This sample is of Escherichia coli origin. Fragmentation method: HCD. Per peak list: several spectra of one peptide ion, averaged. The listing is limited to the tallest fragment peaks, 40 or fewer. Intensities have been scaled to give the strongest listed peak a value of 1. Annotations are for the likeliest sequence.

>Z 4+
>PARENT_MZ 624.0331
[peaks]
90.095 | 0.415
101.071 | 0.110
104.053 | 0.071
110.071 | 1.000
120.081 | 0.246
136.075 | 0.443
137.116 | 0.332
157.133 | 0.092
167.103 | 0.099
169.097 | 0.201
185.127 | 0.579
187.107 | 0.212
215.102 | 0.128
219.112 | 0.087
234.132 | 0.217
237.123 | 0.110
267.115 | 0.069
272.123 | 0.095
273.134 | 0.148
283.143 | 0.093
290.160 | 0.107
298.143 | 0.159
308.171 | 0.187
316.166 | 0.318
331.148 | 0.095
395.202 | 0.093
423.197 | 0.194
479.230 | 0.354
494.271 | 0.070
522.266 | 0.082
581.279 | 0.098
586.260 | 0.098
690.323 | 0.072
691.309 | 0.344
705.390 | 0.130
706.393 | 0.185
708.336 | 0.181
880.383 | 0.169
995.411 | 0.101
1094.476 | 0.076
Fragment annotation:
- 185.13: y1
- 316.17: y2
- 479.23: y3
- 708.34: y5
- 880.38: y7
- 995.41: y8
- 1094.48: y9
- 215.10: b2
- 272.12: b3
- 522.27: b5
- 690.32: y5-H2O
- 691.31: y5-NH3
- 187.11: a2
- 494.27: a5
- 308.17: int GLH
- 423.20: int DGLH
- 101.07: immonium Q
- 104.05: immonium M
- 110.07: immonium H
- 120.08: immonium F
- 136.08: immonium Y
Leading candidate: VDGLHYFSDNK(+8)DVDGDQTYMR(+10) (very strong)
Elemental formula: C94[13C]12H155N23[15N]6O38S
Monoisotopic mass: 2492.1033 Da
Matched intensity: 64%
Bond coverage: 10 of 20
Protein: Outer membrane porin C (ompC, P06996)
Location: 38-58
Protein's organism: Escherichia coli
Order not fixed by the main ion series: V1-D2, L4-H5, Y6-D12, G15-D16, Q17-T18